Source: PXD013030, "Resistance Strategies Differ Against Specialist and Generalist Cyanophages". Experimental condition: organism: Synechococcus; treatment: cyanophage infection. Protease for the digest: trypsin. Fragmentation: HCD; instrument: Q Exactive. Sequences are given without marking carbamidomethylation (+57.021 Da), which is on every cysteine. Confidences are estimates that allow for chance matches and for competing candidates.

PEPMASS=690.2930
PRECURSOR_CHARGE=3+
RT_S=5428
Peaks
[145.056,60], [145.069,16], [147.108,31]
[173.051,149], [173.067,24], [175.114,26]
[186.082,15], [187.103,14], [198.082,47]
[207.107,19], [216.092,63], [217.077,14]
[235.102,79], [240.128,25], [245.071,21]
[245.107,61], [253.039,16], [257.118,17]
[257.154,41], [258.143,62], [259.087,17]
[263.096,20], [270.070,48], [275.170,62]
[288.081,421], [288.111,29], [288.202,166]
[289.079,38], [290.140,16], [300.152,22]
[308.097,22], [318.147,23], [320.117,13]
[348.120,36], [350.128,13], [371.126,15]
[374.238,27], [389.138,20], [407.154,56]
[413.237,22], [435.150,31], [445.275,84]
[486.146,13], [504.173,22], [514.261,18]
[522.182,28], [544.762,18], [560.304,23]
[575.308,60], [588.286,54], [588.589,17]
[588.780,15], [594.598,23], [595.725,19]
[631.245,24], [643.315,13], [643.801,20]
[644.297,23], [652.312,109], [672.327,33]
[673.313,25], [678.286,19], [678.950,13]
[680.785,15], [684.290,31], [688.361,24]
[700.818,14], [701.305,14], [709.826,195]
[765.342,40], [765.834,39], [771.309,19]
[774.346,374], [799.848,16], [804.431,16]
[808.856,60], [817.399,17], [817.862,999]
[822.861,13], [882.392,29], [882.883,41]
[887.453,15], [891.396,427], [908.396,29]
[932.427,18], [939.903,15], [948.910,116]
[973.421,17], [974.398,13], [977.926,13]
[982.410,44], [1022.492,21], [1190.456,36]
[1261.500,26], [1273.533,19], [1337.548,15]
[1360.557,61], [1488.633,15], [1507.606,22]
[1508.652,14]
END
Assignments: 258.143 (y2-17) | 270.070 (b3-18) | 275.170 (y2) | 288.081 (b3) | 374.238 (y3) | 407.154 (a4) | 435.150 (b4) | 445.275 (y4) | 504.173 (b5-18) | 522.182 (b5) | 544.762 (y9^2) | 560.304 (y5) | 588.286 (y10^2) | 594.598 (y15^3) | 643.801 (y11-17^2) | 644.297 (y11-17^2+i) | 652.312 (y11^2) | 684.290 (precursor-18^3) | 688.361 (y6) | 700.818 (y12-18^2) | 709.826 (y12^2) | 765.342 (y13-18^2) | 765.834 (y13-17^2) | 774.346 (y13^2) | 808.856 (y14-18^2) | 817.399 (y7) | 817.862 (y14^2) | 882.392 (y15-18^2) | 882.883 (y15-17^2) | 891.396 (y15^2) | 932.427 (y8) | 939.903 (y16-18^2) | 948.910 (y16^2)
Peptide call: DGDFSEDQSRDEQDAVQK
Estimated probability: 0.99
Lower-ranked matches: n/a
PTMs: none
Chemical formula: C82H125N25O38
Share of listed intensity explained: 65%
Cleavages seen: 15 of 17
Measured neutral mass: 2067.857 Da
Residues whose order the peaks leave open: D1-G2, Q17-K18